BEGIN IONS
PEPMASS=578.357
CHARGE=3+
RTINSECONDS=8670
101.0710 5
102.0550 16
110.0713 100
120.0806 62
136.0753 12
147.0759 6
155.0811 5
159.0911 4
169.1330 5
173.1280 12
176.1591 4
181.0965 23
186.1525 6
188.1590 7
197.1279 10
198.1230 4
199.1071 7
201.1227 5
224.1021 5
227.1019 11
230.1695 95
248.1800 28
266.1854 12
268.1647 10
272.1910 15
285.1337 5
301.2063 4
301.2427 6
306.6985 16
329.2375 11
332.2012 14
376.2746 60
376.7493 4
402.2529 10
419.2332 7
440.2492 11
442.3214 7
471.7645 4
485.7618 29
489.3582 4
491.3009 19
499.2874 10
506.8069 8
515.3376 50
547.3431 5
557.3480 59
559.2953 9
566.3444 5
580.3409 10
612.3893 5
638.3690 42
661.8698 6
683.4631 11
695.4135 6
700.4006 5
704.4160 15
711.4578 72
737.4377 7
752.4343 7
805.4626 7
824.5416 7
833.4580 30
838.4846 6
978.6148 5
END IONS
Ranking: {"[+229.1629]-ATLPVIATVFDK[+229.1629]": "99%"}
Modifications: a TMT 6/10/11-plex tag on the N-terminus and a TMT 6/10/11-plex tag on K12 | Elemental formula: C76[13C]8H139N15[15N]2O21 | Intensity explained: 43% | Bond coverage: 11 of 11 | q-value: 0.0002 | Species: Mus musculus | Measured neutral mass: 1732.049 Da
Matched peaks: 230.17 [tag ion] | 711.46 [b5] | 120.08 [imm(F)] | 376.27 [y1] | 515.34 [b3] | 638.37 [y3] | 491.30 [y2] | 683.46 [a5] | 402.25 [b2] | 824.54 [b6] | 737.44 [y4] | 838.48 [y5] | 612.39 [b4] | 978.61 [b8-H2O] | 301.21 [b1]

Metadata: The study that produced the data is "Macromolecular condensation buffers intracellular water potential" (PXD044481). Sampled organism(s): Mus musculus. Lysis in urea, Lys-C/trypsin digestion, TMT10plex labelling, pooled, basic pH reverse-phase fractionation into 18 fractions, nanoLC-MS/MS on Q Exactive Plus, data-dependent acquisition. Sample conditions: material: primary lung fibroblasts; tmt channels: control, hypoosmotic, hyperosmotic, low temperature, high temperature (duplicates) mixed in one run. Proteins were digested with trypsin. Tandem mass spectra were obtained by HCD.